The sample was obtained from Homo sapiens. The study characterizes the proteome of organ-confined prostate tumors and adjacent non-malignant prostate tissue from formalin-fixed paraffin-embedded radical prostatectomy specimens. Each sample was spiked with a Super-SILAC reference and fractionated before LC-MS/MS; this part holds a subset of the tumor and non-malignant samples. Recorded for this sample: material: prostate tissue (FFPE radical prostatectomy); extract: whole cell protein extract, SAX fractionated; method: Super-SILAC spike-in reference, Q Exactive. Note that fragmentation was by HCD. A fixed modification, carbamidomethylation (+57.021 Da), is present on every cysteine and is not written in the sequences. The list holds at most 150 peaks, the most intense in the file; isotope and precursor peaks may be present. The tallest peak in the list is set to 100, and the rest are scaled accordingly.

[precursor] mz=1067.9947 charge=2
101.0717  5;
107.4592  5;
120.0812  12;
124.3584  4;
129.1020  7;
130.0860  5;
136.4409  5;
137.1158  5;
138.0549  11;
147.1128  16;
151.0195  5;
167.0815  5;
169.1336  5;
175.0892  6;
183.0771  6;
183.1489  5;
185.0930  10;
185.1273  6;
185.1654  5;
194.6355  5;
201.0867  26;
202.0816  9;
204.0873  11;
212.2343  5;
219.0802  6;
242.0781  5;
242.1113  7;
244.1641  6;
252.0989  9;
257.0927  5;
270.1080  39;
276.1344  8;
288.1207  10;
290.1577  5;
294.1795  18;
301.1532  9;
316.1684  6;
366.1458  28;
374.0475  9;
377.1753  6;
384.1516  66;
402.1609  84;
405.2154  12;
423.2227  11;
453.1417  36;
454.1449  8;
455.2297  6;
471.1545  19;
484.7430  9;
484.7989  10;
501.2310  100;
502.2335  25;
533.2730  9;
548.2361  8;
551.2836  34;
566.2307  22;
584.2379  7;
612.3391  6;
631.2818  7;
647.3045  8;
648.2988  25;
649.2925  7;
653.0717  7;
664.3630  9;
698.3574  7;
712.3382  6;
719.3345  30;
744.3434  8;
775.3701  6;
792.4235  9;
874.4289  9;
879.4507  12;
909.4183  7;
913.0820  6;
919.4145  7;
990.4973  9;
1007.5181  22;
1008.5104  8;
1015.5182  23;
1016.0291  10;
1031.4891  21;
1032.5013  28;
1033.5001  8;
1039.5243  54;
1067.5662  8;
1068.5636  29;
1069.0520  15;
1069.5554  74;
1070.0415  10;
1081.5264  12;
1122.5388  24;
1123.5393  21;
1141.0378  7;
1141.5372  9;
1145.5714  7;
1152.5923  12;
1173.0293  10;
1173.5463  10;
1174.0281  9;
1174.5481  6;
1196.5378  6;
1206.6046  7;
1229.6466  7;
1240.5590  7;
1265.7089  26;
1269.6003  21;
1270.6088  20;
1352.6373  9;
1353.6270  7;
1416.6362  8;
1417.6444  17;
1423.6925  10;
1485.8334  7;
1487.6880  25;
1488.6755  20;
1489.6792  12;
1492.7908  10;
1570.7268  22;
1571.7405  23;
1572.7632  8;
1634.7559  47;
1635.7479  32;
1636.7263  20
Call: [Acetyl]-ASSNVFSMFDQSQIQEFK (0.99)
Modifications: acetylation on the N-terminus
Calculated mass: 2133.9677 Da
Precursor mass error: +3.3 ppm
Explained intensity: 45%
Protein: Myosin regulatory light chain 10 (MYL10, Q9BUA6)
Residues: 39-56
Species: Homo sapiens
Precursor neutral mass: 2133.975 Da
Peak identities:
mz,ion
101.0717,Imm-Q
120.0812,Imm-F
129.1020,y1-H2O
130.0860,y1-NH3
147.1128,y1
183.0771,b2-H2O
201.0867,b2
202.0816,internal SN
219.0802,internal SM
270.1080,b3-H2O
288.1207,b3
294.1795,y2
366.1458,internal FSM
384.1516,b4-H2O
402.1609,b4
405.2154,y3-H2O
423.2227,y3
501.2310,b5
502.2335,b5 isotope
533.2730,y4-H2O
551.2836,y4
631.2818,b6-NH3
648.2988,b6
664.3630,y5
744.3434,y12++
792.4235,y6
879.4507,y7
990.4973,y8-NH3
1007.5181,y8
1122.5388,y9
1123.5393,y9 isotope
1269.6003,y10
1270.6088,y10 isotope
1487.6880,y12
1634.7559,y13
1635.7479,y13 isotope